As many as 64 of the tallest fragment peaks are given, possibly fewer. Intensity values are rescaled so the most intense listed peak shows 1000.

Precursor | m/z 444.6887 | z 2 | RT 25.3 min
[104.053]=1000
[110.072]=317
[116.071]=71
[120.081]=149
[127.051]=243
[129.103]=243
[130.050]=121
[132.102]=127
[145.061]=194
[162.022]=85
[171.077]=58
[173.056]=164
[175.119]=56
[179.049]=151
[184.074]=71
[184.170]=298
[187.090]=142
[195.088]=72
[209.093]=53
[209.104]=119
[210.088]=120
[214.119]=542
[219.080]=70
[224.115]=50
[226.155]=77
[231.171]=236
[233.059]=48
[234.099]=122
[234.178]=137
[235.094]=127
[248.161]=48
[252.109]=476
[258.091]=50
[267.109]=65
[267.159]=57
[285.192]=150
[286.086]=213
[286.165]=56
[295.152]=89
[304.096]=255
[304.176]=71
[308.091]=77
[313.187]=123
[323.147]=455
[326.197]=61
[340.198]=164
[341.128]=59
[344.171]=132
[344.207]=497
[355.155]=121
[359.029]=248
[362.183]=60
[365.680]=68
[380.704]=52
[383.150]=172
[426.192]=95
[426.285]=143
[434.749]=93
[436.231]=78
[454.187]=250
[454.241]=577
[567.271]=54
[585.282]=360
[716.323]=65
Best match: GDMMGGHAI
Estimated probability: 99%
Modifications: none | Elemental formula: C35H57N11O12S2 | Precursor mass error: -0.1 ppm | Intensity explained: 42% | Cleavages seen: 5 of 8 | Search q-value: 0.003 | Source protein: Cathepsin B (Ctsb, P10605) | Residues whose order the peaks leave open: G1-D2, H7-A8
Marked peaks:
  104.053 imm. M
  110.072 imm. H
  132.102 y1+
  145.061 a2+
  173.056 b2+
  252.109 internal-GGH
  286.086 b3-H2O+
  304.096 b3+
  323.147 internal-GGHA
  340.198 y3+
  383.150 internal-MGGH
  454.241 y5+
  585.282 y6+
  716.323 y7+

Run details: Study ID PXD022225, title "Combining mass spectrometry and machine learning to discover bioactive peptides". Origin (species): Mus musculus. Conditions of this sample: material: liver; strain: C57BL/KS; genotype: Lepr db/+; health: lean control; time: age 15 weeks. The peptides were analyzed without enzymatic digestion. The spectra were recorded with HCD fragmentation.